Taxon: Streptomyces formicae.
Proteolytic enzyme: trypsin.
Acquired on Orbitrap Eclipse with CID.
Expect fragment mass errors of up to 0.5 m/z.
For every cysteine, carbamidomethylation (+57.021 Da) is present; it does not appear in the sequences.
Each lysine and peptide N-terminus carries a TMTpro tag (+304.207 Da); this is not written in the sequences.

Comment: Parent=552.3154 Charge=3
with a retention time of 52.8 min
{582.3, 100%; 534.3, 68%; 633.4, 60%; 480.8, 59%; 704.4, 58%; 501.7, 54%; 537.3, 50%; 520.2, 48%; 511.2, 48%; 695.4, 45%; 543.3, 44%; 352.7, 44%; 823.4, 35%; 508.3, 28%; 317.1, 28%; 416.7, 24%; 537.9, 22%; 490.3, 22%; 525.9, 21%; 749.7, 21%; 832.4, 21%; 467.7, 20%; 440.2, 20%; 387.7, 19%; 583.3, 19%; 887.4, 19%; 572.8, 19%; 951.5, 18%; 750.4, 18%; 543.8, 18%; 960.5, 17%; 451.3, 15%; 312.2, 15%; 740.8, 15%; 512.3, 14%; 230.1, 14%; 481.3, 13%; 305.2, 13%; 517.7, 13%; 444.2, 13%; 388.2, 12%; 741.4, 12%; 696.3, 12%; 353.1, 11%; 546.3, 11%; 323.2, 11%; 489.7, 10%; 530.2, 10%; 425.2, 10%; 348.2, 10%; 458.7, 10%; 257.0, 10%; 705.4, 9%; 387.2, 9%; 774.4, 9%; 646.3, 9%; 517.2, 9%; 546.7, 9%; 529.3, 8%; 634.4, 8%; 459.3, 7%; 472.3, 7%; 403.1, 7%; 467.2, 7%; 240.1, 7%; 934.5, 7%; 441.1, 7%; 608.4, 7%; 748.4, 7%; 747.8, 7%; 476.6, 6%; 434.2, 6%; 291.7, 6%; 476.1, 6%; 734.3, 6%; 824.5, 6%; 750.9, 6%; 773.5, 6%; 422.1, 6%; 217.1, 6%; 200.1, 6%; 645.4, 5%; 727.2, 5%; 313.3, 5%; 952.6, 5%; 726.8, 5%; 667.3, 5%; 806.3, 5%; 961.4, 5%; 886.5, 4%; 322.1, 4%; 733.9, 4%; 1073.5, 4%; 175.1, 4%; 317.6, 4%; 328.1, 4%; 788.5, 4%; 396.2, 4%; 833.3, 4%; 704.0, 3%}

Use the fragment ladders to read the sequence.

The neutral mass of the precursor (m/z 552.3154, 3+) is 1653.924 Da.

Here is the y series, read from the C-terminus and starting from water plus a proton (19.018):
y1 175.1: +156.1 = R
y2 312.2: +137.1 = H
y3 440.2: +128.0 = Q
y4 511.2: +71.0 = A
y5 582.3: +71.1 = A
y6 695.4: +113.1 = L/I
y7 823.4: +128.0 = Q
y8 951.5: +128.1 = Q
Remaining mass between the last y ion and MH+: 703.4 = an open gap

b ladder from the N-terminus, baseline proton = 1.007:
b2 520.2: +519.2 = a gap that could be N + T, or Q + S, after taking off the terminal +304.21
b3 633.4: +113.2 = L/I
b4 704.4: +71.0 = A
b5 832.4: +128.0 = Q
b6 960.5: +128.1 = Q
b7 1073.5: +113.0 = L/I

Result: [gap 519.2]LAQQLAAQHR, incomplete where a mass is shown. Any L could be I.

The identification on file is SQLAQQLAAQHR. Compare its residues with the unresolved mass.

[TMTpro]-SQ accounts for the 519.2 gap (calc. 519.298).
Total: 1653.924 Da calculated, 1653.924 Da from the precursor.

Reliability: very strong
Marked peaks: 175.1 (y1) | 291.7 (y5 2+) | 312.2 (y2) | 348.2 (y6 2+) | 352.7 (b4 2+) | 440.2 (y3) | 441.1 (y3 iso1) | 480.8 (b6 2+) | 511.2 (y4) | 512.3 (y4 iso1) | 520.2 (b2) | 537.3 (b7 2+) | 546.3 (precursor-H2O 3+) | 572.8 (b8 2+) | 582.3 (y5) | 583.3 (y5 iso1) | 608.4 (b9 2+) | 633.4 (b3) | 634.4 (b3 iso1) | 695.4 (y6) | 696.3 (y6 iso1) | 704.4 (b4) | 705.4 (b4 iso1) | 740.8 (b11 2+) | 823.4 (y7) | 824.5 (y7 iso1) | 832.4 (b5) | 833.3 (b5 iso1) | 934.5 (y8-NH3) | 951.5 (y8) | 952.6 (y8 iso1) | 960.5 (b6) | 961.4 (b6 iso1) | 1073.5 (b7)